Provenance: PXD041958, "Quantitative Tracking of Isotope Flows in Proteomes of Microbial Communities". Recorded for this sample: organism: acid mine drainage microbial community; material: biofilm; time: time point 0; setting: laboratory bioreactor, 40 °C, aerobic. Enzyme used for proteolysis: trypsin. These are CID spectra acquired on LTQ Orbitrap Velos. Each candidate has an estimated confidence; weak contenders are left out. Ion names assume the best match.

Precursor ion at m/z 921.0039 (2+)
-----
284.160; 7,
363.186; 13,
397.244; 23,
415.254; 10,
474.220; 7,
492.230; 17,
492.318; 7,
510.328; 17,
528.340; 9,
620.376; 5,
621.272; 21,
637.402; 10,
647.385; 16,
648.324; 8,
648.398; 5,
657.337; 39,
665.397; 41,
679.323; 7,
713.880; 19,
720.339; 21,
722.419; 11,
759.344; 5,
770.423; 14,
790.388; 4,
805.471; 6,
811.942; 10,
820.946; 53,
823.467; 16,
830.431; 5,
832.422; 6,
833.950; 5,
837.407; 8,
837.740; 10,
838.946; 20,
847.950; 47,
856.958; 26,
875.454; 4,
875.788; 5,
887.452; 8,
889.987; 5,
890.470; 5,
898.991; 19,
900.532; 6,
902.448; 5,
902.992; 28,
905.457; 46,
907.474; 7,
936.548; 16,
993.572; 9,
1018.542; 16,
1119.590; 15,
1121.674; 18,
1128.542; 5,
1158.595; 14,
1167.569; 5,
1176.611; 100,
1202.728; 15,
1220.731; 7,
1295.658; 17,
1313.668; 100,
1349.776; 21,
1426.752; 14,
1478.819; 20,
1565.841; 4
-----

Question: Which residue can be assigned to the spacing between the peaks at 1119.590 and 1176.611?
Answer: Gap of 57.021 observed, consistent with residue mass 57.021 for glycine (G).

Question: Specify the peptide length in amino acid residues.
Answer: It has 17 residues.

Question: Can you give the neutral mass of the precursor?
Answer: 1839.993 Da = 2 × (m/z − 1.00728).

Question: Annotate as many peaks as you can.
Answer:
mz,ion
363.186,y3
492.230,y4
621.272,y5
720.339,y6
905.457,y8
1018.542,y9
1119.590,y10
1176.611,y11
1313.668,y12
657.337,y12^2
1426.752,y13
713.880,y13^2
770.423,y14^2
820.946,y15^2
415.254,b4
528.340,b5
665.397,b6
722.419,b7
823.467,b8
936.548,b9
993.572,b10
1121.674,b11
1220.731,b12
1349.776,b13
1478.819,b14
1565.841,b15
847.950,b16^2
474.220,y4-H2O
830.431,y7-H2O
887.452,y8-H2O
1158.595,y11-H2O
1295.658,y12-H2O
811.942,y15-H2O^2
284.160,b3-H2O
397.244,b4-H2O
510.328,b5-H2O
647.385,b6-H2O
1202.728,b12-H2O
838.946,b16-H2O^2
637.402,a6

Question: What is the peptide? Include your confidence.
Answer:
1) TVTLIHGTLGKVEESQ[+0.9840]K: very high

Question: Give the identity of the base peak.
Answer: Assignment for m/z 1313.668: y12, i.e. the last 12 residues (HGTLGKVEESQK), charge 1+.

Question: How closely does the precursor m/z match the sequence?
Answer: The calculated m/z comes out at 921.0044, for an error of -0.5 ppm.